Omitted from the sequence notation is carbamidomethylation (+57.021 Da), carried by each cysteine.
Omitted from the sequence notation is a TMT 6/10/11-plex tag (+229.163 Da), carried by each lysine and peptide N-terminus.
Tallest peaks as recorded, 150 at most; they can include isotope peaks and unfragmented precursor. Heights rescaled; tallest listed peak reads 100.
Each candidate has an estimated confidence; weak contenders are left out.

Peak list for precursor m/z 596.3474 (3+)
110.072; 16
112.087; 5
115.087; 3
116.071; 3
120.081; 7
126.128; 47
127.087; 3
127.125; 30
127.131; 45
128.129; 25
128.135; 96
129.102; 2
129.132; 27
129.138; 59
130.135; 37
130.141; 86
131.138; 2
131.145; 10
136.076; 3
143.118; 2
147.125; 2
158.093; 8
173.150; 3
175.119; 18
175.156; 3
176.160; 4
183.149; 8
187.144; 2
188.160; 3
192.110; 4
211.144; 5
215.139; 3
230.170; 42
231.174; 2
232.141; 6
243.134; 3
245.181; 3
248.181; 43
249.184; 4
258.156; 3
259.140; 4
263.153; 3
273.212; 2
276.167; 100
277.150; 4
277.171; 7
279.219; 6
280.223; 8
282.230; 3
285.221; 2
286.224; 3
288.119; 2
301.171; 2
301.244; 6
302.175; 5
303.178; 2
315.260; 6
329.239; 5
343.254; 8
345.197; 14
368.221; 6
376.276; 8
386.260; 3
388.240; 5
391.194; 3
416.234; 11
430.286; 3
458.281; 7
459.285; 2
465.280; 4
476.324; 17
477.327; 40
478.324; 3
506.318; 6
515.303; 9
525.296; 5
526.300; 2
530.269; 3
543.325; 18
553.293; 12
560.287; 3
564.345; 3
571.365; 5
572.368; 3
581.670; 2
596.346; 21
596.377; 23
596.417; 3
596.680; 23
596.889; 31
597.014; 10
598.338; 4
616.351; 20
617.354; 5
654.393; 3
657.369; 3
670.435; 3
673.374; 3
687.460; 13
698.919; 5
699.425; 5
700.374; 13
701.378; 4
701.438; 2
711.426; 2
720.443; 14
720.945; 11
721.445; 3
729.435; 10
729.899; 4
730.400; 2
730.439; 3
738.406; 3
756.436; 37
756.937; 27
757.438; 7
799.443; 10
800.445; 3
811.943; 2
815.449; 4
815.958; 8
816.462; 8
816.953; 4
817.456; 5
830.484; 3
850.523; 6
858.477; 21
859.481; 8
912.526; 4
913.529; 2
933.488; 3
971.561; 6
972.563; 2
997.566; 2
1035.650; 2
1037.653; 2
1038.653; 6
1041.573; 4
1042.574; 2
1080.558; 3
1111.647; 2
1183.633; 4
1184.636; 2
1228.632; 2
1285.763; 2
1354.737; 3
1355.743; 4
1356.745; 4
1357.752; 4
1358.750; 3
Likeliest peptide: VGETIEIVGLRDTR
Probability: 99%
Lower-ranked matches: none
Mods: only the fixed ones | Chemical formula: C74[13C]4H136N21[15N]O25 | Theoretical neutral mass: 1786.0152 Da | Cleavages seen: 10 of 13 | Protein: Elongation factor Tu (tuf, P33171) | Position in protein: 249-262
Assigned peaks: 175.12 y(1)+ | 276.17 y(2)+ | 391.19 y(3)+ | 465.28 y(8)++ | 729.90 y(13)++ | 329.24 b(1)+ | 386.26 b(2)+ | 515.30 b(3)+ | 616.35 b(4)+ | 729.44 b(5)+ | 858.48 b(6)+ | 971.56 b(7)+ | 698.92 b(11)++ | 756.44 b(12)++ | 158.09 y(1)-NH3+ | 258.16 y(2)-H2O+ | 259.14 y(2)-NH3+ | 530.27 y(4)-NH3+ | 700.37 y(6)-NH3+ | 799.44 y(7)-NH3+ | 912.53 y(8)-NH3+ | 1041.57 y(9)-NH3+ | 598.34 b(4)-H2O+ | 711.43 b(5)-H2O+ | 301.24 a(1)+ | 701.44 a(5)+ | 830.48 a(6)+ | 596.35 p+++ | 288.12 int(GET) | 112.09 imm(R-NH3) | 230.17 intact tag | 126.13 tag reporter | 127.13 tag reporter | 127.13 tag reporter | 128.13 tag reporter | 128.14 tag reporter | 129.13 tag reporter | 129.14 tag reporter | 130.14 tag reporter | 130.14 tag reporter | 131.14 tag reporter | 131.15 tag reporter | 231.17 intact tag isotope | 277.17 y(2)+ isotope | 596.68 p+++ isotope | 597.01 p+++ 2nd isotope | 617.35 b(4)+ isotope | 699.43 b(11)++ isotope | 701.38 y(6)-NH3+ isotope | 730.40 y(13)++ isotope | 730.44 b(5)+ isotope | 756.94 b(12)++ isotope | 757.44 b(12)++ 2nd isotope | 800.45 y(7)-NH3+ isotope | 859.48 b(6)+ isotope | 913.53 y(8)-NH3+ isotope | 972.56 b(7)+ isotope | 1042.57 y(9)-NH3+ isotope

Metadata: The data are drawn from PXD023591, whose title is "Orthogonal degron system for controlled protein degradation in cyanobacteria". Sample organism: Synechococcus elongatus PCC 7942 = FACHB-805. The study installs and optimizes an orthogonal degron system for inducible, controlled protein degradation in the cyanobacterium Synechococcus elongatus PCC 7942. Proteome-wide effects were assessed by TMT-labelled quantitative proteomics comparing uninduced cultures with cultures induced for 2 h and 4 h, three replicates each, all multiplexed in one run. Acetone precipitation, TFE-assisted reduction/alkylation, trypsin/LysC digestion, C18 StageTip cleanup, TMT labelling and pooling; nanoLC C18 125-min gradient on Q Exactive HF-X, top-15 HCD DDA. Sample details: strain: PCC 7942; method: TMT labelling, nanoLC-MS/MS Q Exactive HF-X, HCD DDA; mixed conditions: uninduced, 2 h induced, 4 h induced degron system (3 replicates each). Protein digestion was performed with trypsin.